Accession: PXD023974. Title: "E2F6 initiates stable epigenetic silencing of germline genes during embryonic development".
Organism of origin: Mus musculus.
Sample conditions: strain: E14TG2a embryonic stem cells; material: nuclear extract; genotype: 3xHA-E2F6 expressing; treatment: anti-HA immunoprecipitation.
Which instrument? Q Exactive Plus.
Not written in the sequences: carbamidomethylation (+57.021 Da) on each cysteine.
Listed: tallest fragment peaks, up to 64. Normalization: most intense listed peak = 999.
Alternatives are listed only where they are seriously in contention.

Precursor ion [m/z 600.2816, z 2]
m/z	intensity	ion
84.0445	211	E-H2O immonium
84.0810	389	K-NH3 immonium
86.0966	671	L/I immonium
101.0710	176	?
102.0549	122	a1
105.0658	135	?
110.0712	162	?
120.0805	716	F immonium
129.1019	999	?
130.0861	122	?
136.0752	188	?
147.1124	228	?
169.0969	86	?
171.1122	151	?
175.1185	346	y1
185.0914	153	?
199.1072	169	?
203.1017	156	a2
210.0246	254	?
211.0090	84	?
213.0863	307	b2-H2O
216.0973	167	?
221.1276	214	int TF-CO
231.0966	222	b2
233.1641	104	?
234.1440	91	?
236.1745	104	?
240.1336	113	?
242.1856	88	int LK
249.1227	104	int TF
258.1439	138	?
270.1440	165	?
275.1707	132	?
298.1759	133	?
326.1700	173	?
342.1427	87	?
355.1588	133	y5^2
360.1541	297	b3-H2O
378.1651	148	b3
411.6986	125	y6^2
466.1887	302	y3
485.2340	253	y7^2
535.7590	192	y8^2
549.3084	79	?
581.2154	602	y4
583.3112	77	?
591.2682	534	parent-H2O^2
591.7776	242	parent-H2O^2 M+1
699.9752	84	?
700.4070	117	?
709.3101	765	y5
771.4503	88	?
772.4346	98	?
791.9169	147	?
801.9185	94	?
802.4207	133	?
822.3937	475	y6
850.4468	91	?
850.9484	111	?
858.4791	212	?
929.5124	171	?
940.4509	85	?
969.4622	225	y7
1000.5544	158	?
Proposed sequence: ETFLKDMCR
Conf.: 99%
Molecular formula: C50H82N14O16S2
Precursor error: +1.0 ppm
Matched intensity: 56%
Backbone bonds with an ion: 7 of 8
Protein match: Histone-lysine N-methyltransferase SETD1A (Setd1a, E9PYH6)
Location: 107-115
Species: Mus musculus
Measured neutral mass: 1198.549 Da
Residues the ladder does not order: M7-C8